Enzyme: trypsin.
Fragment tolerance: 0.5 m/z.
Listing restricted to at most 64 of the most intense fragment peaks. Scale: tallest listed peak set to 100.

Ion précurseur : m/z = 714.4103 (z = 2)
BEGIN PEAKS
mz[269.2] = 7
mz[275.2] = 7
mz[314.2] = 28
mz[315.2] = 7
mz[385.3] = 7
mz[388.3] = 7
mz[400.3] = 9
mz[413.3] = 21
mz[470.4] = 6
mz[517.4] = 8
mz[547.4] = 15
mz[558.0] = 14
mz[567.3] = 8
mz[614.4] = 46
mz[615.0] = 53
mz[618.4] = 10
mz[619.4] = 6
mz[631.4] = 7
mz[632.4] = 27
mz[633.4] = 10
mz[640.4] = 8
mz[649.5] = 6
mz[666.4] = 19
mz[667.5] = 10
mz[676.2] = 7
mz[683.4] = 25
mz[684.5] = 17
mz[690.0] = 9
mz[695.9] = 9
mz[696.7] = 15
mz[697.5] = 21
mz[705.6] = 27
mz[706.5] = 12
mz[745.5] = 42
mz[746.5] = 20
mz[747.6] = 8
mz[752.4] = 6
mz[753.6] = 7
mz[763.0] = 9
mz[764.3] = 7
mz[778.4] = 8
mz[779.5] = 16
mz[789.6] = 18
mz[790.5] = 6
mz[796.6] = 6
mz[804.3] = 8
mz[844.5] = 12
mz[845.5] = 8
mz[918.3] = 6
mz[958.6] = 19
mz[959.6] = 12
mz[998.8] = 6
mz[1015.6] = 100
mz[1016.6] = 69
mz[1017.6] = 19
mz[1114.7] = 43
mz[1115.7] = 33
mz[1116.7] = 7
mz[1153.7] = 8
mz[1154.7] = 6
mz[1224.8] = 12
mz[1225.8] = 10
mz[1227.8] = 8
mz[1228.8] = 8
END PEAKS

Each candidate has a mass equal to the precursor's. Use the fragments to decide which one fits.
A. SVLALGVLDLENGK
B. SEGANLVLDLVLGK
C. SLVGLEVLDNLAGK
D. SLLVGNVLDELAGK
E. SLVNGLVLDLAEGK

Option D.

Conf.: very high, 99%
Matched peaks: {"1015.6": "y10", "1016.6": "y10 M+1", "614.4": "y12++ or y6-H2O", "1114.7": "y11", "745.5": "y7", "1115.7": "y11 M+1", "314.2": "b3", "632.4": "y6", "705.6": "prec-H2O++", "683.4": "b7", "413.3": "b4", "746.5": "y7 M+1", "958.6": "y9", "666.4": "b7-NH3", "779.5": "b8-NH3", "558.0": "y11++", "1224.8": "b12", "844.5": "y8", "959.6": "y9 M+1", "1225.8": "b12 M+1", "667.5": "b7-NH3 M+1", "633.4": "y6 M+1", "1153.7": "b11", "567.3": "b6-NH3", "845.5": "y8 M+1", "517.4": "y5", "1227.8": "y12", "1228.8": "y12 M+1", "275.2": "y3", "388.3": "y4", "385.3": "a4", "1154.7": "b11 M+1", "470.4": "b5", "796.6": "b8"}